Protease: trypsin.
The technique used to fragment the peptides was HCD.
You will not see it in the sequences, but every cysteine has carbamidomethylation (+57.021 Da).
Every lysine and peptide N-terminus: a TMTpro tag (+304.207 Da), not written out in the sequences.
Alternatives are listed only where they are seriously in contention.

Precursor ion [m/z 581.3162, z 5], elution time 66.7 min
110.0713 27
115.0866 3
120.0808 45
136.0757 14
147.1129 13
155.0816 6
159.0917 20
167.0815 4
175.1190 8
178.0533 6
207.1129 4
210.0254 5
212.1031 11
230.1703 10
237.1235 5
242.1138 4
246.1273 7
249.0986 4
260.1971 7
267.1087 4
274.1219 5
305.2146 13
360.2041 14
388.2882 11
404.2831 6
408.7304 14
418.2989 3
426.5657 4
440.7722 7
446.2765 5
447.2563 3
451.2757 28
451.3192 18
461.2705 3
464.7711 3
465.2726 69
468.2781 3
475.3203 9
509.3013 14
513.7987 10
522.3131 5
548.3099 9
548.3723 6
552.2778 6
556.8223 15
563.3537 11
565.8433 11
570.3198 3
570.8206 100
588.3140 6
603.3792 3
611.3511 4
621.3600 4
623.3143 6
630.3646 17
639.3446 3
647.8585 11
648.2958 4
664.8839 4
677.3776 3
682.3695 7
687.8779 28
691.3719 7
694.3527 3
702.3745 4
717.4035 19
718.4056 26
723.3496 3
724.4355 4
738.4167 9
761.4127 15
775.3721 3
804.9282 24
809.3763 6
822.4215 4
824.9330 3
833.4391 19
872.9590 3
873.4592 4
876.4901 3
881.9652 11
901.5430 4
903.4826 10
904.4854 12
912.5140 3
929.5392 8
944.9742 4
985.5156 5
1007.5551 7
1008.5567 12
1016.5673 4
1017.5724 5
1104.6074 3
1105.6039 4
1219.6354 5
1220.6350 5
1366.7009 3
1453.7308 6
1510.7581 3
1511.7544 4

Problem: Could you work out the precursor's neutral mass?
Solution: From (m/z − 1.00728) × 5 we get 2901.545 Da.

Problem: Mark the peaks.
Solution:
y1	451.3192
y2	611.3511
y3	724.4355
y4^2	440.7722
y5^2	509.3013
y6^2	565.8433
y7^2	630.3646
y8^2	687.8779
y9^2	761.4127
y10^2	804.9282
y11^2	833.4391
y12^2	881.9652
y12^3	588.3140
b3^2	360.2041
b4^2	408.7304
b5	929.5392
b5^2	465.2726
b6^2	513.7987
b7^2	570.8206
b9^2	647.8585
b10^2	691.3719
b12^2	822.4215
y7-18^2	621.3600
y11-17^2	824.9330
y12-18^2	872.9590
y12-17^2	873.4592
b3-17	702.3745
b5-17	912.5140
b9-17^2	639.3446
b10-18^2	682.3695
a5	901.5430
internal PG	155.0816
internal PN	212.1031
internal PGS	242.1138
internal LC-28	246.1273
internal LC	274.1219
imm H	110.0713
imm F	120.0808
whole tag	305.2146

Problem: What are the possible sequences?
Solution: REEPLPNPGSFDELHRLCK, firm

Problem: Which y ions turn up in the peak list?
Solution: y1, y2, y3, y4, y5, y6, y7, y8, y9, y10, y11 and y12.

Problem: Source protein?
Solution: Mitochondrial import receptor subunit TOM40B (Tomm40l, Q9CZR3, Mus musculus), residues 20 to 38.